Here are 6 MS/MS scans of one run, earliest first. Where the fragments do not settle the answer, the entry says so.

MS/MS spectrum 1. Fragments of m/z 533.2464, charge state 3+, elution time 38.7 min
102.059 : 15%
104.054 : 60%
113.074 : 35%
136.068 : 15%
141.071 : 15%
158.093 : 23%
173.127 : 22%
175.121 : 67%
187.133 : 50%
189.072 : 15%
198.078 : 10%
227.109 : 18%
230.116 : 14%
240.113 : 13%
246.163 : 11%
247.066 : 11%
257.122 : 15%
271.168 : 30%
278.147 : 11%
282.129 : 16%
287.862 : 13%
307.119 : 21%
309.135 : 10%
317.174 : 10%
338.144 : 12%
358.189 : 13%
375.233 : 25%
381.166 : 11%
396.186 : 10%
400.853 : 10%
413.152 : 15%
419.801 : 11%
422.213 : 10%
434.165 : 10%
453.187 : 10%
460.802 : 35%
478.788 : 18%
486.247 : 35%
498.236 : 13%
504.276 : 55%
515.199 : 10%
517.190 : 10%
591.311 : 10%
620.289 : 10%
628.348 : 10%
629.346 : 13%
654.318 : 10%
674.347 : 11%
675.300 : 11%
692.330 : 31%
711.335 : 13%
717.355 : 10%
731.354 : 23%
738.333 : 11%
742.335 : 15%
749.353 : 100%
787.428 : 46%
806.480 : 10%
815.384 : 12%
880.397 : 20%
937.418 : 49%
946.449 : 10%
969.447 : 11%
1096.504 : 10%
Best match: VSSTQGTGMGGMESLR 0.90
Mass error: -3.9 ppm; Neutral mass: 1596.717 Da
Annotation:
- 749.353: y7
- 175.121: y1
- 104.054: immonium M
- 504.276: y4
- 937.418: y9
- 692.330: y6
- 375.233: y3
- 158.093: y1-NH3
- 731.354: y7-H2O
- 880.397: y8
- 675.300: y6-NH3

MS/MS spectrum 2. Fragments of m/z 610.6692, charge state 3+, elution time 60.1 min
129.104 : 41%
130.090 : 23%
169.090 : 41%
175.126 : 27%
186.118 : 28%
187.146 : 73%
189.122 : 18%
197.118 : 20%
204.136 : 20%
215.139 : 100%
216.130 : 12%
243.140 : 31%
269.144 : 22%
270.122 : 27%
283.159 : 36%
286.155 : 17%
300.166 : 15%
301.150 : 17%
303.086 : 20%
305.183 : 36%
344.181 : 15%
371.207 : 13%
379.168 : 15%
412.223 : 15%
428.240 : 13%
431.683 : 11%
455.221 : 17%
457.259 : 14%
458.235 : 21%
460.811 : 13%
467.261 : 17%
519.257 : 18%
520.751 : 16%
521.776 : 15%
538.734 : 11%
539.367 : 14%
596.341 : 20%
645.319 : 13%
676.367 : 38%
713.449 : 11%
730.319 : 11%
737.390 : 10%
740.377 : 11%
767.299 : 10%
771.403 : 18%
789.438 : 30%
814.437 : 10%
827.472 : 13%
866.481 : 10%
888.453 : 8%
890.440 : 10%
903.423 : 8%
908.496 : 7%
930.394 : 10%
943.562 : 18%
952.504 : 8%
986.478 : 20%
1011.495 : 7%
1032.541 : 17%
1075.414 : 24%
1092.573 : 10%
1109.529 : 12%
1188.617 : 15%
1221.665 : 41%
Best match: ANTLEIVDGKLTGNVTGK 0.60
Neutral mass: 1828.986 Da
Annotation:
- 129.104: y1-H2O
- 676.367: y7
- 305.183: y3
- 789.438: y8
- 204.136: y2
- 814.437: y16-NH3(2+)

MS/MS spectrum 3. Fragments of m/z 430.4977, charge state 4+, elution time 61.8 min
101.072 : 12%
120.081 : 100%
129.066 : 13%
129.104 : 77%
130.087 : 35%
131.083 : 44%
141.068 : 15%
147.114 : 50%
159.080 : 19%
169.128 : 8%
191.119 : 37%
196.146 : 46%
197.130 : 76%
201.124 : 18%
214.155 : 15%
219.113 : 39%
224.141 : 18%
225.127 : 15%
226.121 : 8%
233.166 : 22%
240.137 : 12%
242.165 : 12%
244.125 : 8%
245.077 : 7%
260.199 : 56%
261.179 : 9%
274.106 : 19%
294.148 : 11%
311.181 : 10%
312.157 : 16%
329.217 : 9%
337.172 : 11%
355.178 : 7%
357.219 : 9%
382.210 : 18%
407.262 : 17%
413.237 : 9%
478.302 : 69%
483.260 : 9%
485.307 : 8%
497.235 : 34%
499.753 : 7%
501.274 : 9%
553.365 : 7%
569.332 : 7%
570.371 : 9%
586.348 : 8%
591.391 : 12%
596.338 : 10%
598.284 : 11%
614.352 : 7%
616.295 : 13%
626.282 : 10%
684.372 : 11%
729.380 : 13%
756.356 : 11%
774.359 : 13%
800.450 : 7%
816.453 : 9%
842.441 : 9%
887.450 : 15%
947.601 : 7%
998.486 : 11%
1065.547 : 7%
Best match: QLSADEKKDIIAFIK 0.90
Mass error: +0.1 ppm; Neutral mass: 1717.962 Da
Annotation:
- 120.081: immonium F
- 129.104: y1-H2O
- 478.302: y4
- 260.199: y2
- 147.114: y1
- 219.113: int. AF
- 191.119: int. AF-CO
- 130.087: y1-NH3
- 497.235: b5-H2O
- 274.106: int. SAD
- 201.124: int. LS
- 382.210: b4-H2O
- 224.141: b2-H2O
- 312.157: b3-NH3
- 225.127: b2-NH3
- 214.155: a2
- 591.391: y5
- 101.072: a1
- 998.486: b9-NH3
- 626.282: b6-H2O
- 357.219: int. KDI
- 501.274: int. DEKK
- 245.077: int. DE
- 947.601: y8

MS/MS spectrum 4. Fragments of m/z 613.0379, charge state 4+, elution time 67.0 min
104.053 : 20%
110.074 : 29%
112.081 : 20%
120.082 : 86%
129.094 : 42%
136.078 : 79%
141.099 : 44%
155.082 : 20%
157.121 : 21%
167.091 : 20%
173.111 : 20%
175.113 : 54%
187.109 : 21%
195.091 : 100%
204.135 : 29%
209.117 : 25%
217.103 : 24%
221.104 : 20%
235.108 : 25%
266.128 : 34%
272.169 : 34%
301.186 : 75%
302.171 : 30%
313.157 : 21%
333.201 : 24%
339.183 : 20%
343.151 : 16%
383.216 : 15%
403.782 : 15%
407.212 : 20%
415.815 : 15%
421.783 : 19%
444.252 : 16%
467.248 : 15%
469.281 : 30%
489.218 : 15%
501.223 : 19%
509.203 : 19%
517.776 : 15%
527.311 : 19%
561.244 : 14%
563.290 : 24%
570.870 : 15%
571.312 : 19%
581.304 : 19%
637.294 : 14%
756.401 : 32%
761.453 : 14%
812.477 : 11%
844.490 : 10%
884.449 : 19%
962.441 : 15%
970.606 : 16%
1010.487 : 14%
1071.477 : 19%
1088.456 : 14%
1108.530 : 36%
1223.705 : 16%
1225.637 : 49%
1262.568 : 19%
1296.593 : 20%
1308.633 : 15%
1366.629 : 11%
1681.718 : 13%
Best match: GHAFEFRINGEDAGSNFMPAPGK 0.90
Mass error: -2.3 ppm; Neutral mass: 2448.122 Da
Annotation:
- 195.091: b2
- 120.082: immonium F
- 301.186: y3
- 266.128: b3
- 469.281: y5
- 110.074: immonium H
- 204.135: y2
- 187.109: y2-NH3
- 104.053: immonium M
- 167.091: a2
- 501.223: b14(3+)
- 1010.487: y19-NH3(2+)

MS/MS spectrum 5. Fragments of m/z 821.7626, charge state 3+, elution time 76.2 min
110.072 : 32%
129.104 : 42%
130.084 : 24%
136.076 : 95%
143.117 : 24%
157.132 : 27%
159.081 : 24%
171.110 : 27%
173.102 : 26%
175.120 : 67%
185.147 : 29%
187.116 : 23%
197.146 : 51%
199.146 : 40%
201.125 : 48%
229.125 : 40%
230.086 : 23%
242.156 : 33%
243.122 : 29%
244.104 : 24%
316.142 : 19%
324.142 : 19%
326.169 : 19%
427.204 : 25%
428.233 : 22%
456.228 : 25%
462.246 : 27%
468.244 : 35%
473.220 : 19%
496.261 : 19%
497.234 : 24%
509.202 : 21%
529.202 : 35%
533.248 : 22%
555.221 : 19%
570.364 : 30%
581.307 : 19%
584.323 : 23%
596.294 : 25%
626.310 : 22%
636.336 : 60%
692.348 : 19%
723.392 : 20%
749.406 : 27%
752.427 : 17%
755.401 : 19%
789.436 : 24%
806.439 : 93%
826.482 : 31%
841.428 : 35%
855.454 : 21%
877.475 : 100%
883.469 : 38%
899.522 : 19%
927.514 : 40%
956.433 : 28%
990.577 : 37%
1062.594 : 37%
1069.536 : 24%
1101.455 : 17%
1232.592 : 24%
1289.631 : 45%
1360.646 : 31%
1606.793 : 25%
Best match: KIINDGGGQQYADLLAGISSSSLR 0.90
Mass error: -4.3 ppm; Neutral mass: 2462.266 Da
Annotation:
- 877.475: y9
- 136.076: immonium Y
- 806.439: y8
- 175.120: y1
- 636.336: y6
- 883.469: b9
- 990.577: y10
- 1360.646: b13
- 749.406: y7
- 755.401: b8

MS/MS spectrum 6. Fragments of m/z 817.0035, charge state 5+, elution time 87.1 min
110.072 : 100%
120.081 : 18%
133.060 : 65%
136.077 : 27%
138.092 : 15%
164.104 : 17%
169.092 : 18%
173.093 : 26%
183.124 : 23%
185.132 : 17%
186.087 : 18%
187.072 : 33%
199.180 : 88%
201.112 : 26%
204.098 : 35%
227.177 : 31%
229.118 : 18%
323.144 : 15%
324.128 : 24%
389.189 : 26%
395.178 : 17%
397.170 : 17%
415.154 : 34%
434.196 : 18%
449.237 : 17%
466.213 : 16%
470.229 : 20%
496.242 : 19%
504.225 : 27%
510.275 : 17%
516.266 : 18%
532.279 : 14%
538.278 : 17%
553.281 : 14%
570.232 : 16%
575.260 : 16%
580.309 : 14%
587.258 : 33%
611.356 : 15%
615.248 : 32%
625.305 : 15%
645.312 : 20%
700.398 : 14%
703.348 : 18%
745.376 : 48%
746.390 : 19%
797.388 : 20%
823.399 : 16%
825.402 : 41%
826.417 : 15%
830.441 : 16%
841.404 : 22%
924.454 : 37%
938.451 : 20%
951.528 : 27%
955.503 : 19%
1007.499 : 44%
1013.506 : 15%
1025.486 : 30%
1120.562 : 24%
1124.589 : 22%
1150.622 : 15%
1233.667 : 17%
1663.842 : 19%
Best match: ILAEYNHPLVTVVEGMDAAADHAAHLANLAQHGQFATAN 0.60
Neutral mass: 4079.981 Da
Annotation:
- 110.072: immonium H
- 199.180: a2
- 133.060: y1
- 204.098: y2
- 187.072: y2-NH3
- 227.177: b2
- 136.077: immonium Y
- 324.128: int. ADH
- 841.404: b7
- 1663.842: y16
- 186.087: y2-H2O
- 120.081: immonium F
- 1233.667: b11-H2O
- 823.399: b7-H2O
- 1150.622: b10
- 323.144: int. QHG

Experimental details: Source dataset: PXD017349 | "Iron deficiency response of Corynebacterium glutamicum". Sample species: Corynebacterium glutamicum ATCC 13032. Recorded for this sample: strain: ATCC 13032; genotype: wild type; material: cells; medium: glucose minimal medium; time: late exponential phase; treatment: regular iron; dose: 36 µM iron. The protease here was trypsin. The mass spectrometer used for acquisition was TripleTOF 6600.